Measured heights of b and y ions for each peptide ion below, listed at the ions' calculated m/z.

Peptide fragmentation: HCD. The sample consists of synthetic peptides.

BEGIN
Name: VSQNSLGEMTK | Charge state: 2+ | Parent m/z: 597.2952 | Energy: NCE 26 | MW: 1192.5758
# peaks
147.113/16.3[y1] 187.108/34.7[b2] 248.160/17.3[y2] 315.166/6.1[b3] 379.201/18.4[y3]
429.209/9.2[b4] 504.245/72.5[y9²⁺] 508.244/7.1[y4] 516.241/8.2[b5] 547.761/74.5[y10²⁺]
565.265/74.5[y5] 629.325/5.1[b6] 678.349/38.8[y6] 765.381/50.0[y7] 879.424/100.0[y8]
1007.483/37.7[y9] 1094.515/50.0[y10]
END

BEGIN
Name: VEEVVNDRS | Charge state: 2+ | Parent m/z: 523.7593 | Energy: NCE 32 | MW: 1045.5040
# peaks
229.118/56.0[b2] 262.151/14.0[y2] 295.648/2.0[y5²⁺] 358.161/28.0[b3] 377.178/5.0[y3]
457.229/4.0[b4] 491.221/33.0[y4] 590.289/60.0[y5] 689.358/43.0[y6] 818.400/100.0[y7]
947.443/28.0[y8]
END

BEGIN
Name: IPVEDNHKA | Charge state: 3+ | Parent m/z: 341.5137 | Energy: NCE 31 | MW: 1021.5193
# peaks
178.108/5.0[y3²⁺] 211.144/5.0[b2] 218.150/72.0[y2] 235.130/13.0[y4²⁺] 355.209/61.0[y3]
357.164/9.0[y6²⁺] 406.698/19.0[y7²⁺] 455.225/10.0[y8²⁺] 469.252/32.0[y4] 584.279/45.0[y5]
713.321/100.0[y6] 812.390/57.0[y7]
END

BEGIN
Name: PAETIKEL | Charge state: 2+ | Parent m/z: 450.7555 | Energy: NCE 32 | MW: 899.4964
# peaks
132.102/42.0[y1] 169.097/100.0[b2] 261.145/6.0[y2] 298.140/62.0[b3] 385.208/67.0[b7²⁺]
389.239/91.0[y3] 399.187/74.0[b4] 502.324/17.0[y4] 512.271/19.0[b5] 603.371/16.0[y5]
640.366/7.0[b6] 732.414/26.0[y6] 769.409/9.0[b7] 803.451/41.0[y7]
END

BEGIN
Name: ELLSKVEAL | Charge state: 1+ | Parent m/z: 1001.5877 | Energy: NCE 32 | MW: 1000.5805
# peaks
132.102/2.0[y1] 203.139/2.0[y2] 243.134/61.0[b2] 332.182/2.0[y3] 356.218/33.0[b3]
431.250/2.0[y4] 443.250/31.0[b4] 559.345/22.0[y5] 571.345/27.0[b5] 646.377/27.0[y6]
670.413/100.0[b6] 759.461/6.0[y7] 799.456/53.0[b7] 870.493/29.0[b8]
END

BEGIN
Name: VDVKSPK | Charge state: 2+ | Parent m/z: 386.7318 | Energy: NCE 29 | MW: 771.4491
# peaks
147.113/20.0[y1] 215.103/44.0[b2] 230.150/1.0[y4²⁺] 244.166/44.0[y2] 279.684/41.0[y5²⁺]
314.171/2.0[b3] 331.198/61.0[y3] 337.198/37.0[y6²⁺] 442.266/5.0[b4] 459.293/35.0[y4]
529.298/5.0[b5] 558.361/60.0[y5] 626.351/2.0[b6] 673.388/100.0[y6]
END

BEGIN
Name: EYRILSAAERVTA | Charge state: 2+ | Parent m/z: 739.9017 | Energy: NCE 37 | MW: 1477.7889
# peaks
191.103/19.0[y2] 293.113/10.0[b2] 446.272/20.0[y4] 449.214/27.0[b3] 517.269/5.0[b9²⁺]
562.298/4.0[b4] 575.315/7.0[y5] 593.849/6.0[y11²⁺] 595.320/30.0[b10²⁺] 646.352/11.0[y6]
675.382/100.0[b5] 695.378/15.0[b12²⁺] 717.389/18.0[y7] 762.414/10.0[b6] 804.421/49.0[y8]
833.452/12.0[b7] 904.489/19.0[b8] 917.505/42.0[y9] 1030.589/36.0[y10] 1033.531/21.0[b9]
END

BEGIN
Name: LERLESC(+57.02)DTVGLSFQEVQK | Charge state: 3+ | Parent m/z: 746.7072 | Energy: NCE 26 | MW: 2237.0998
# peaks
147.113/12.0[y1] 243.134/5.0[b2] 275.171/9.0[y2] 374.240/8.0[y3] 389.708/4.0[y6²⁺]
399.235/4.0[b3] 433.224/5.0[y7²⁺] 444.716/3.0[b7²⁺] 489.766/4.0[y8²⁺] 502.229/12.0[b8²⁺]
503.282/13.0[y4] 512.319/3.0[b4] 518.277/4.0[y9²⁺] 552.753/39.0[b9²⁺] 567.811/4.0[y10²⁺]
602.287/8.0[b10²⁺] 630.798/19.0[b11²⁺] 631.341/15.0[y5] 641.362/13.0[b5] 687.340/4.0[b12²⁺]
728.394/6.0[b6] 730.856/6.0[b13²⁺] 778.409/36.0[y6] 865.441/88.0[y7] 888.424/6.0[b7]
932.941/3.0[b16²⁺] 978.525/17.0[y8] 982.475/2.0[b17²⁺] 998.494/2.0[y17²⁺] 1003.451/16.0[b8]
1035.547/100.0[y9] 1104.499/33.0[b9] 1134.615/10.0[y10] 1203.567/19.0[b10] 1260.589/27.0[b11]
1373.673/7.0[b12]
END

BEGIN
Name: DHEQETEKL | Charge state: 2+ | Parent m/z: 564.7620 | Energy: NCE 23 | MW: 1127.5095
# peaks
132.102/8.0[y1] 253.093/65.0[b2] 260.197/29.0[y2] 382.136/25.0[b3] 389.239/6.0[y3]
490.287/12.0[y4] 499.215/25.0[b8²⁺] 507.249/42.0[y8²⁺] 510.194/10.0[b4] 619.330/9.0[y5]
639.237/21.0[b5] 740.285/15.0[b6] 747.388/23.0[y6] 869.327/100.0[b7] 876.431/73.0[y7]
997.422/11.0[b8]
END

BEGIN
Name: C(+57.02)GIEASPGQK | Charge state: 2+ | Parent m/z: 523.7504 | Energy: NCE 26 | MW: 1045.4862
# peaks
147.113/7.0[y1] 218.059/51.0[b2] 331.143/53.0[b3] 332.193/1.0[y3] 415.224/8.0[y8²⁺]
429.246/38.0[y4] 460.186/15.0[b4] 516.278/33.0[y5] 531.223/5.0[b5] 587.315/55.0[y6]
618.255/5.0[b6] 716.357/100.0[y7] 772.329/1.0[b8] 829.441/31.0[y8] 886.463/15.0[y9]
900.388/2.0[b9]
END

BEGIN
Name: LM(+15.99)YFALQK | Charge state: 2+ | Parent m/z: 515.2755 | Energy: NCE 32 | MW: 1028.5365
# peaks
147.113/31.0[y1] 261.127/83.0[b2] 275.171/43.0[y2] 385.216/1.0[y6²⁺] 388.255/34.0[y3]
424.190/12.0[b3] 458.733/10.0[y7²⁺] 459.293/43.0[y4] 571.258/2.0[b4] 606.361/39.0[y5]
642.296/8.0[b5] 755.380/1.0[b6] 769.424/100.0[y6] 916.460/21.0[y7]
END

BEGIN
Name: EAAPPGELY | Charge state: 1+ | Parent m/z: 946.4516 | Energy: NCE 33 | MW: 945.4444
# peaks
201.087/1.0[b2] 272.124/1.0[b3] 295.165/1.0[y2] 578.282/14.0[y5] 652.294/4.0[b7]
675.335/100.0[y6] 746.372/2.0[y7] 765.378/2.0[b8]
END